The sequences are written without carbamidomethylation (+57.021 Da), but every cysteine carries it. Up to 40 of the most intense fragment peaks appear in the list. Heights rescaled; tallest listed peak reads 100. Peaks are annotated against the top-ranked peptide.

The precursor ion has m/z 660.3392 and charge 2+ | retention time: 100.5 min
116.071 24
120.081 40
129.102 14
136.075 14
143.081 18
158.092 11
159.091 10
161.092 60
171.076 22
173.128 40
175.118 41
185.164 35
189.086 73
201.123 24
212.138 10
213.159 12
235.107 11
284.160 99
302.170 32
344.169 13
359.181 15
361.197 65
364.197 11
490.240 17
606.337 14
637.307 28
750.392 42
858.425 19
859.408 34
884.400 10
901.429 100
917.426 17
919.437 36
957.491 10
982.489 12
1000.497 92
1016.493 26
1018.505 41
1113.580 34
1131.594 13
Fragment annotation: none made
Match: no reliable match
Measured neutral mass: 1318.664 Da

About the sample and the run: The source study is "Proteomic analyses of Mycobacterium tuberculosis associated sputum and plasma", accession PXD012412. Species in the dataset: Mycobacterium tuberculosis and Homo sapiens. The sample: extract: FASP tryptic digest. enzyme=trypsin. Spectra were recorded on Q Exactive using HCD fragmentation.